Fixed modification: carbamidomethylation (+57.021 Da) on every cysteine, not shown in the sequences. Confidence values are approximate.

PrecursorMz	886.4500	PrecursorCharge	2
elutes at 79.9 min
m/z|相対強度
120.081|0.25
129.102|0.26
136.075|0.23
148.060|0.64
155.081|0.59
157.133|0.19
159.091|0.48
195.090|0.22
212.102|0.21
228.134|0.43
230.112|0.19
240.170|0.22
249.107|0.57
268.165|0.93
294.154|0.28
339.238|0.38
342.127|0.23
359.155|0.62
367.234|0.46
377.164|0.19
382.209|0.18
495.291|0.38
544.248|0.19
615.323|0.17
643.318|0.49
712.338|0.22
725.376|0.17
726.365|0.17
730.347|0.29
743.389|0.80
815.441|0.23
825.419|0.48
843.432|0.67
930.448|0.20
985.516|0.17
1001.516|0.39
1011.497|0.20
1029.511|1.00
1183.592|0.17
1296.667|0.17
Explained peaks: [(1029.511, "b(9)"), (268.165, "internal PGL"), (743.389, "y(7)"), (843.432, "b(8)"), (148.060, "y(1)"), (359.155, "y(3)-18"), (155.081, "internal PG"), (249.107, "y(2)"), (643.318, "b(6)"), (825.419, "b(8)-18"), (159.091, "immonium W"), (367.234, "internal PGLV"), (228.134, "internal VQ"), (1001.516, "a(9)"), (495.291, "internal PGLVQ"), (730.347, "b(7)"), (294.154, "b(3)"), (815.441, "a(8)"), (136.075, "immonium Y"), (195.090, "b(2)"), (712.338, "b(7)-18"), (212.102, "internal QT-18"), (1011.497, "b(9)-18"), (230.112, "internal QT"), (544.248, "b(5)"), (377.164, "y(3)"), (726.365, "y(7)-17"), (1183.592, "b(11)"), (1296.667, "b(12)"), (725.376, "y(7)-18"), (615.323, "a(6)")]
Likeliest peptide: HGVSYVSLWPGLVQTE
Certainty: 0.99
Molecular formula: C82H122N20O24 | Monoisotopic mass: 1770.8941 Da | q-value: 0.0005 | From protein: Dehydrogenase/reductase SDR family member 1 (Dhrs1, Q99L04) | Location: 184-199 | Species: Mus musculus | Precursor neutral mass: 1770.885 Da

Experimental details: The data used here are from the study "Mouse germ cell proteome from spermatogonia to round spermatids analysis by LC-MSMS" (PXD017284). In terms of species, the sample is from Mus musculus. Proteomic profiling of mouse male germ cells isolated at nine sub-stages of spermatogenesis, from spermatogonia through meiosis to round spermatids. Each sample's peptides were split into five high-pH fractions and each fraction was analysed three times. Sample conditions: material: male germ cells; fraction: fraction 5. The proteins underwent trypsin digestion. The peptide ions were fragmented by HCD; the mass spectrometer was Q Exactive HF.